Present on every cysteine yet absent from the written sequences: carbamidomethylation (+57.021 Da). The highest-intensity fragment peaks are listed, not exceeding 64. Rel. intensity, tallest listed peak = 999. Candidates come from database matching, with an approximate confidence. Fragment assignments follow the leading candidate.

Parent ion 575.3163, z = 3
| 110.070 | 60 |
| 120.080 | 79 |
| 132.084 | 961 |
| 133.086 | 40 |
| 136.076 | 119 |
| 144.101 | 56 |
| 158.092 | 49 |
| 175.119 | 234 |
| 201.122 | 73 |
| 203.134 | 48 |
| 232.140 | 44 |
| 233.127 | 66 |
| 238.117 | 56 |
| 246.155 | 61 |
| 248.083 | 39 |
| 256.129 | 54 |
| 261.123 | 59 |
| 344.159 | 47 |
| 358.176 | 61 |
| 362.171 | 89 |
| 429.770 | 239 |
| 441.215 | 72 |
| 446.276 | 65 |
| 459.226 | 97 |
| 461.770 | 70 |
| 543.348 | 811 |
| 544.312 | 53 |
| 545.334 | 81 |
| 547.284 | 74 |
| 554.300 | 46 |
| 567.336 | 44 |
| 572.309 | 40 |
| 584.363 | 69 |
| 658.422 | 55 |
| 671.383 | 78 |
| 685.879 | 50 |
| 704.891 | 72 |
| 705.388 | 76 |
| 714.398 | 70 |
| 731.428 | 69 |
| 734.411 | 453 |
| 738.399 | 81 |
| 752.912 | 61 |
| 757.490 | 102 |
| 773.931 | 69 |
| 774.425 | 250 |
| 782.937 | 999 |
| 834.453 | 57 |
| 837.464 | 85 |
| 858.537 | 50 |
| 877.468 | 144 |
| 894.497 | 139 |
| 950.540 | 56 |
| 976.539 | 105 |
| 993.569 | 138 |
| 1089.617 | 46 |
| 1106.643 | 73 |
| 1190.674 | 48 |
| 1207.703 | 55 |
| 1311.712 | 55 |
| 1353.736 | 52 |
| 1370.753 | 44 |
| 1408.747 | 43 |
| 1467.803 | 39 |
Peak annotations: 782.94: y13^2 | 132.08: a1 | 734.41: y12^2 | 774.43: y13-NH3^2 | 175.12: y1 | 877.47: y7-NH3 | 894.50: y7 | 993.57: y8 | 136.08: Y immonium | 976.54: y8-NH3 | 459.23: internal PPYT | 362.17: internal PYT | 738.40: b12-NH3^2 | 120.08: F immonium | 1106.64: y9 | 714.40: y6-NH3 | 584.36: y5 | 731.43: y6 | 773.93: y13-H2O^2 | 233.13: internal PY-CO | 358.18: internal PPY | 261.12: internal PY | 1207.70: y10 | 1353.74: y11-NH3 | 685.88: y11^2 | 158.09: y1-NH3 | 1190.67: y10-NH3 | 344.16: internal PYT-H2O | 1089.62: y9-NH3 | 1370.75: y11 | 232.14: y2 | 567.34: y5-NH3 | 572.31: internal PPYTI | 133.09: a1 M+1 | 1467.80: y12
Call: [+28.0313]-MPPYTIVYFPVRGR (90%)
Molecular formula: C83H126N20O18S | Share of listed intensity explained: 65% | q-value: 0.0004

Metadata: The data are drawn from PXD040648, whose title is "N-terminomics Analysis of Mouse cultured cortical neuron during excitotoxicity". The sample was taken from Mus musculus. Sample conditions: strain: C57BL/6; material: primary cortical neurons (embryonic, 7 days in vitro); medium: neurobasal medium with B27; extract: N-terminal peptide enrichment (TAILS); fraction: fraction 2. Digest: trypsin. Spectra from LTQ Orbitrap, fragmentation method HCD.